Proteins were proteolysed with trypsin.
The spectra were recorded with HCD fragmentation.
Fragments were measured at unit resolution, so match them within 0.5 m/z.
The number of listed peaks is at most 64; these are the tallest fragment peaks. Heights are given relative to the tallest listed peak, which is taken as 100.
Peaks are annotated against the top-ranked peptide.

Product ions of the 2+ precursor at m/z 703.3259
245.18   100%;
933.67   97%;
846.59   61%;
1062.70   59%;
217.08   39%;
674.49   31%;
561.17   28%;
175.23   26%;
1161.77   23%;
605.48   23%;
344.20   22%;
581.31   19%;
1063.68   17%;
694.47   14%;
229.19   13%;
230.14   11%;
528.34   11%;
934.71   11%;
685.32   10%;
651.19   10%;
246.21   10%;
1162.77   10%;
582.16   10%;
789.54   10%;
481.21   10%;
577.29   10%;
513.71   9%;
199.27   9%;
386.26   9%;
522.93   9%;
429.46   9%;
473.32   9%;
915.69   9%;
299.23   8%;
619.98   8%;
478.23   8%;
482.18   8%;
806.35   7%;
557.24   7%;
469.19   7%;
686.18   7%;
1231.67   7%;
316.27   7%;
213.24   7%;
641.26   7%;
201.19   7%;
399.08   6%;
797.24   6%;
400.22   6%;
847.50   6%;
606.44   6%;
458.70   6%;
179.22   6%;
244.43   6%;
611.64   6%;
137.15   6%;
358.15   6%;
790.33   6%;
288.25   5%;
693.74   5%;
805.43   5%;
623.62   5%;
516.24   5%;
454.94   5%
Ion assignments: {"175.23": "y1", "217.08": "a2", "245.18": "b2", "316.27": "a3", "344.20": "b3", "473.32": "b4", "522.93": "y9-H2O^2", "561.17": "y4", "581.31": "y10^2", "674.49": "y5", "694.47": "precursor-H2O^2", "789.54": "y6", "846.59": "y7", "847.50": "y7 iso1", "933.67": "y8", "934.71": "y8 iso1", "1062.70": "y9", "1063.68": "y9 iso1", "1161.77": "y10", "1162.77": "y10 iso1", "1231.67": "b11"}
Candidates:
1) DEVESGDIEKER (0.99)
Error: +0.3 ppm
Cleavages seen: 8 of 11
Source protein: Elongation factor Ts (tsf, Q9RU80)
Neutral mass: 1404.637 Da
Stretches of unproven order: D1-E2, E9-E11